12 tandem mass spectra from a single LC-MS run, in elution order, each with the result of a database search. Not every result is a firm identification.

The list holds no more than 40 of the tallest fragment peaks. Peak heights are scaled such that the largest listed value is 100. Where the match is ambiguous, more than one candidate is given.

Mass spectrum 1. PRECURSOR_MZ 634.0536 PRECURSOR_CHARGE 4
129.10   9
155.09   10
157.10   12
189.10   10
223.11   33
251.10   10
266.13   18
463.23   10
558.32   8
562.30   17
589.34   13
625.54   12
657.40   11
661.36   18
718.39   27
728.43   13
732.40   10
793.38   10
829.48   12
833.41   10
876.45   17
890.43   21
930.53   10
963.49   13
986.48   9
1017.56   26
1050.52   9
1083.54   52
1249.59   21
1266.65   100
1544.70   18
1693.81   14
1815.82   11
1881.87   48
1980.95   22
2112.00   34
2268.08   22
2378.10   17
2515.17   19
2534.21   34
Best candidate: not identified

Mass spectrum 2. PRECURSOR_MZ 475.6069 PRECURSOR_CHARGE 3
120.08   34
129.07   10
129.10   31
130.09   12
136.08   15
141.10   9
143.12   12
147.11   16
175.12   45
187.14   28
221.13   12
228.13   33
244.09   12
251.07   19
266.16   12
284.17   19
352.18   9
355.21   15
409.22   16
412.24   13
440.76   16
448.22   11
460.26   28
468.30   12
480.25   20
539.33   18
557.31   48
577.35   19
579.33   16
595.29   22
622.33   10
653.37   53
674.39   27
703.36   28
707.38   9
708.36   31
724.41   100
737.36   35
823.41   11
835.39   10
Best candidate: APPPPPPPPPPPPR(me)
Confidence: 30%
Also possible: anything else, 70%
Ion assignments:
ion	m/z
a2	141.10
b5	460.26
b6	557.31
y5	577.35
y6	674.39

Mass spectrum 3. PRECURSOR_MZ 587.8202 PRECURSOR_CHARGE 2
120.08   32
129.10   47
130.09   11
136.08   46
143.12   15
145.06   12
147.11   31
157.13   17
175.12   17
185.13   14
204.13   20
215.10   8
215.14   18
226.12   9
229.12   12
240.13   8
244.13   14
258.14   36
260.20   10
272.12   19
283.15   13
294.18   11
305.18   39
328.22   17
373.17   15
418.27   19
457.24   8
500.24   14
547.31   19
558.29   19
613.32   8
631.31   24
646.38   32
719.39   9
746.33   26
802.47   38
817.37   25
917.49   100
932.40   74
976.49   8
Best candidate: TK(fo)DGVVEITGK
Confidence: 85%
Also possible: (fo)-TKDGVVEITGK, 5%
The site of the modification is ambiguous.
Precursor error: +1.5 ppm | Backbone bonds with an ion: 8 of 10 | Taxon: Homo sapiens | Order taken from the database: T1-K2, G4-V5
Ion assignments for the first candidate:
ion	m/z
y1-H2O	129.10
y1-NH3	130.09
y1	147.11
y2	204.13
IT internal	215.14
VE internal	229.12
b2-H2O	240.13
K(fo)D-CO internal	244.13
b2	258.14
K(fo)D internal	272.12
y3	305.18
b3	373.17
y4	418.27
y5	547.31
y6	646.38
y8	802.47
y9	917.49

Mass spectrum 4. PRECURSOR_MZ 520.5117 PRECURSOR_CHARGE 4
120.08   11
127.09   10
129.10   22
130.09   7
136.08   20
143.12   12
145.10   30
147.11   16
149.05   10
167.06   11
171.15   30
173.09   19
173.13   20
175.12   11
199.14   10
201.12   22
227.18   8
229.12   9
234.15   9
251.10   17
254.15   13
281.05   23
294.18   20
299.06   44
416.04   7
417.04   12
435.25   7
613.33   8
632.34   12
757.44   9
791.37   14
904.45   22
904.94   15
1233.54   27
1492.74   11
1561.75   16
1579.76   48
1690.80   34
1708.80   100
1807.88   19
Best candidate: ATVVESSEK(me)AYSEAHEISK
Confidence: 20%
Also possible: ATVVESSEKAYSE(me)AHEISK, 5%; ATVVESSE(me)KAYSEAHEISK, 5%; anything else, 70%
The site of the modification is ambiguous.
Ion assignments for the first candidate:
ion	m/z
y1-H2O	129.10
y1-NH3	130.09
imm. Y	136.08
a2	145.10
y1	147.11
VV-CO internal	171.15
b2	173.09
TV-CO internal	173.13
VV internal	199.14
TV internal	201.12
VE internal	229.12
y2	234.15
YS internal	251.10
b3-H2O	254.15
y5	613.33
y16++	904.45
y13	1492.74
y14-H2O	1561.75
y14	1579.76
y15-H2O	1690.80
y15	1708.80
y16	1807.88

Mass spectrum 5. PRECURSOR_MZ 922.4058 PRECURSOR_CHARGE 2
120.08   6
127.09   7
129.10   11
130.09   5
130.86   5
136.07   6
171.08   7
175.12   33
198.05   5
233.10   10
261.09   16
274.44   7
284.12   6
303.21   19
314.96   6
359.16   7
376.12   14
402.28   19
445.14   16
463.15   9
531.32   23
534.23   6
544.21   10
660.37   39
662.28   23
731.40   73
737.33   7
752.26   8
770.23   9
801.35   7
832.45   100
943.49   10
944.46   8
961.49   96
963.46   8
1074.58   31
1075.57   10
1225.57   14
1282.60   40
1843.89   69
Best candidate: MEDSVGC(triox)LETAEEVKR
Confidence: 90%
Also possible: -
Precursor error: -0.3 ppm | Backbone bonds with an ion: 14 of 15 | Taxon: Homo sapiens | Order taken from the database: M1-E2
Ion assignments:
ion	m/z
y1	175.12
a2	233.10
b2	261.09
y2	303.21
b3	376.12
y3	402.28
b4-H2O	445.14
b4	463.15
y4	531.32
b5-H2O	544.21
y5	660.37
y6	731.40
b7	770.23
y7	832.45
y8-H2O	943.49
y8-NH3	944.46
y8	961.49
y9	1074.58
y10	1225.57
y11	1282.60

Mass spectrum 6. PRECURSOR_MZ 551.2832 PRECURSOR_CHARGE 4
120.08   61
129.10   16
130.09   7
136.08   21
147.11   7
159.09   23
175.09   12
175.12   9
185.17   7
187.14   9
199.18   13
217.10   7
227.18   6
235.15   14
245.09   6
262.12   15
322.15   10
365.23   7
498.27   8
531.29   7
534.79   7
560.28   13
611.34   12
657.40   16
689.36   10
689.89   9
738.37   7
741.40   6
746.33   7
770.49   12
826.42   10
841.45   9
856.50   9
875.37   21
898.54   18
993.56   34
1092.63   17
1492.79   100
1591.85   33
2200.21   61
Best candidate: FNWYVDGVEVHNAKTK(ac)PR
Confidence: 20%
Also possible: FNWYVDGVEVHNAK(ac)TKPR, 15%; anything else, 65%
The site of the modification is ambiguous.
Ion assignments for the first candidate:
ion	m/z
imm. F	120.08
imm. Y	136.08
imm. W	159.09
y1	175.12
b2-NH3	245.09
b2	262.12
y13+++	498.27
y14+++	531.29
y10++	611.34
y7	856.50
y8	993.56
y9	1092.63
y13	1492.79
y14	1591.85

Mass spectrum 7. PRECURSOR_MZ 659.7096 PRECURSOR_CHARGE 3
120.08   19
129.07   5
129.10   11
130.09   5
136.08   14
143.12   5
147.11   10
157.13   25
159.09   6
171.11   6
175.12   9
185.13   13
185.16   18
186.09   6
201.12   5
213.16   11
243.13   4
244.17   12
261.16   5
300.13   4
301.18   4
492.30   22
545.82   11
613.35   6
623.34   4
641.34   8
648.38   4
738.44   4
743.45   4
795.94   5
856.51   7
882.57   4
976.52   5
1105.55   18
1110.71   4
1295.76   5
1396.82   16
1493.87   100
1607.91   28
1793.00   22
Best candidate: ALGQNPTNAEVLK(me)VLGNPK
Confidence: 35%
Also possible: anything else, 65%
Ion assignments:
ion	m/z
y1-H2O	129.10
y1-NH3	130.09
LG-CO internal	143.12
y1	147.11
a2	157.13
LG internal	171.11
b2	185.13
VL-CO internal	185.16
GQ internal	186.09
VL internal	213.16
y2	244.17
GQN internal	300.13
y12++	648.38
y14-H2O++	738.44
y15-NH3++	795.94
y8	882.57
y12	1295.76
y13	1396.82
y14	1493.87
y15	1607.91
y17	1793.00

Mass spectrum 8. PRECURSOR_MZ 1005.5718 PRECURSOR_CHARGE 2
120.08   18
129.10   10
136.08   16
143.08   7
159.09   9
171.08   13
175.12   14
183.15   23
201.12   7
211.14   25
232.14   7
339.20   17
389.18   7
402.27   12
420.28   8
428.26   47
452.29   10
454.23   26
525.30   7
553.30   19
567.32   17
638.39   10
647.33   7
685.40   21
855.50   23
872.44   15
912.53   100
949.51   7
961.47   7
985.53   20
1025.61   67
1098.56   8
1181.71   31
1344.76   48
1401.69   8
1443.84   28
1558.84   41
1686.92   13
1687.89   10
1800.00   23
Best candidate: LPLQDVYK(fo)IGGIGTVPVGR
Confidence: 90%
Also possible: -
Precursor error: -1.0 ppm | Backbone bonds with an ion: 13 of 18 | Order taken from the database: L1-P2, G11-I12, G13-V15, P16-V17
Ion assignments:
ion	m/z
imm. Y	136.08
y1	175.12
a2	183.15
TV internal	201.12
b2	211.14
y2	232.14
PLQ internal	339.20
y4	428.26
b4	452.29
PLQD internal	454.23
PLQDV internal	553.30
b5	567.32
y7	685.40
y9	855.50
y10	912.53
b8	985.53
y11	1025.61
y12	1181.71
y13	1344.76
y14	1443.84
y15	1558.84
y16	1686.92
y17	1800.00

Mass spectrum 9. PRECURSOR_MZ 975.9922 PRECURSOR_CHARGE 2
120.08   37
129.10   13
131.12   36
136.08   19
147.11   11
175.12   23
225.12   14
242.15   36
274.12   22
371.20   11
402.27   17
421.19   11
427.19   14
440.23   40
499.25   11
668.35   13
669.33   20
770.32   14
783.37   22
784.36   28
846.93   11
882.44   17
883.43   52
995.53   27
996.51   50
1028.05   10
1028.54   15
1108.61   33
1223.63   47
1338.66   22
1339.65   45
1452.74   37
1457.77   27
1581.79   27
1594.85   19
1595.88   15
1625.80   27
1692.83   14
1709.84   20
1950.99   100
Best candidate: LQQ(deam)ELDDLLVDLDHQR
Confidence: 45%
Also possible: LQQELDDLLVDLDHQ(deam)R, 10%; anything else, 45%
The site of the modification is ambiguous.
Ion assignments for the first candidate:
ion	m/z
y1	175.12
b2-NH3	225.12
b2	242.15
b3	371.20
y3	440.23
y5	668.35
y6	783.37
y7	882.44
y8	995.53
y9	1108.61
y10	1223.63
y11	1338.66
y14-NH3	1692.83
y14	1709.84

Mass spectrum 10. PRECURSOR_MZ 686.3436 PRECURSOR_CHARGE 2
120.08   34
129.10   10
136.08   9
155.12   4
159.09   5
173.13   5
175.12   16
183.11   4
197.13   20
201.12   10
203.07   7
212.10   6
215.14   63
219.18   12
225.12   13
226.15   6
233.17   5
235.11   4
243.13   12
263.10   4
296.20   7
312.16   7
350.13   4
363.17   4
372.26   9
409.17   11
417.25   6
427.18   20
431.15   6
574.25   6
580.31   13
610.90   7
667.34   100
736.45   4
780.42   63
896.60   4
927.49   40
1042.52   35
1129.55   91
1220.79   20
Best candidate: ELSDFISYLQ(deam)R
Confidence: 98%
Also possible: -
Precursor error: +0.6 ppm | Backbone bonds with an ion: 8 of 10 | Taxon: Homo sapiens | Order taken from the database: E1-L2, L9-Q10
Ion assignments:
ion	m/z
imm. F	120.08
imm. Y	136.08
LS-CO internal	173.13
y1	175.12
LS-H2O internal	183.11
LS internal	201.12
SD internal	203.07
a2	215.14
b2-H2O	225.12
DF-CO internal	235.11
b2	243.13
DF internal	263.10
b3-H2O	312.16
SDF internal	350.13
y3	417.25
b4-H2O	427.18
b5-H2O	574.25
y4	580.31
y5	667.34
y6	780.42
y7	927.49
y8	1042.52
y9	1129.55

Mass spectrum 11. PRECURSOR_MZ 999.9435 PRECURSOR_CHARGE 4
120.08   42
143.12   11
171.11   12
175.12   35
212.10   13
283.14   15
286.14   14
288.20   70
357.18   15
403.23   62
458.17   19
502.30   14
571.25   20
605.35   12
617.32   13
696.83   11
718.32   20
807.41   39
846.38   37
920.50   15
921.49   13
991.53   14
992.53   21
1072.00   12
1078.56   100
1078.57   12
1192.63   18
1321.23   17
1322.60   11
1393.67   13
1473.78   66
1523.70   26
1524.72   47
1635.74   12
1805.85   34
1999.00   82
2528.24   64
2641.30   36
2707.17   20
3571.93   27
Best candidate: C(cam)PEALFQPSFLGMESC(cam)GIHETTFNSIM(ox)KC(triox)DVDIR
Confidence: 30%
Also possible: anything else, 70%
Ion assignments:
ion	m/z
imm. F	120.08
y1	175.12
y2	288.20
y3	403.23
b4	458.17
y4	502.30
b5	571.25
y5	617.32
b6	718.32
b7	846.38
y18++	1072.00
y31++	1805.85
y23	2707.17

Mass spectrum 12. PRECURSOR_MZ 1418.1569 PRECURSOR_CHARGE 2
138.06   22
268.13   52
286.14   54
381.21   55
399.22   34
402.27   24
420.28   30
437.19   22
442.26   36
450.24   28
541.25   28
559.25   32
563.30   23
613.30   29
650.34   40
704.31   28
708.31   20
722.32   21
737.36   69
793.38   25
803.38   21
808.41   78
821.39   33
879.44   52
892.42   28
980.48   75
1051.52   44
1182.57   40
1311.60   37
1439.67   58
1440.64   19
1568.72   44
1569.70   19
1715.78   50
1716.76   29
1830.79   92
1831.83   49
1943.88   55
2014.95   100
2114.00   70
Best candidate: EK(fo)LC(cam)YVALDFEQEMATAASSSSLEK
Confidence: 90%
Also possible: -
Precursor error: +0.1 ppm | Backbone bonds with an ion: 19 of 24 | Order taken from the database: E1-K2, S21-K25
Ion assignments:
ion	m/z
b2-H2O	268.13
b2	286.14
b3-H2O	381.21
b3	399.22
LC(cam)Y internal	437.19
b4-H2O	541.25
b4	559.25
y5	563.30
y6	650.34
b5-H2O	704.31
b5	722.32
y7	737.36
b6-H2O	803.38
y8	808.41
b6	821.39
y9	879.44
b7	892.42
y10	980.48
y11	1051.52
y12	1182.57
y13	1311.60
y14	1439.67
y15	1568.72
y16	1715.78
y17	1830.79
y18	1943.88
y19	2014.95
y20	2114.00

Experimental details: Derived from Homo sapiens. Sample conditions: material: laser-microdissected glomeruli (FFPE kidney biopsy). Enzymatic digestion was performed using trypsin.